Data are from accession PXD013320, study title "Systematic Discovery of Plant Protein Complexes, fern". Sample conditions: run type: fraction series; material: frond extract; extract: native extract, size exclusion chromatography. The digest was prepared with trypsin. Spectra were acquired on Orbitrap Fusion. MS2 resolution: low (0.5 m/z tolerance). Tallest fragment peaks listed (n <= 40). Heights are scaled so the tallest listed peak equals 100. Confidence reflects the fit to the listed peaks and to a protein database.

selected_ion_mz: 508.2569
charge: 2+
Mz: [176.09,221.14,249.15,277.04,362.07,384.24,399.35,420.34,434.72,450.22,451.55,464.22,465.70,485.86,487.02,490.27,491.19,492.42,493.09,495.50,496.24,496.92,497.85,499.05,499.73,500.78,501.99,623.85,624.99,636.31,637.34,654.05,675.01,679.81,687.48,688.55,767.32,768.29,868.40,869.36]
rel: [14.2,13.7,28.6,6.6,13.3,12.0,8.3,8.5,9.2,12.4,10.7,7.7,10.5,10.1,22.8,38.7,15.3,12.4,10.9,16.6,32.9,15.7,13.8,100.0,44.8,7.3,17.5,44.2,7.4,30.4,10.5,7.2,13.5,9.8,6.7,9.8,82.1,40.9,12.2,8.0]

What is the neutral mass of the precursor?
Applying (m/z − 1.00728) × 2 yields 1014.499 Da.

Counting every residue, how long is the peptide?
The peptide has 8 residues.

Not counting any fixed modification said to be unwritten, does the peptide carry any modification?
None to report.

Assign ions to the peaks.
450.22 = y4+; 636.31 = y5+; 767.32 = y6+; 384.24 = y6++; 868.40 = y7+; 434.72 = y7++; 249.15 = b2+; 362.07 = b3-H2O+; 221.14 = a2+; 499.05 = prec-H2O++; 637.34 = y5+ iso1; 768.29 = y6+ iso1

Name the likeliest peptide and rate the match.
1. FTMWFVGK	0.99

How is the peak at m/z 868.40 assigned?
m/z 868.40 is labelled y7+, which refers to the last 7 residues (TMWFVGK), charge 1+.

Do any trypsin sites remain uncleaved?
None present.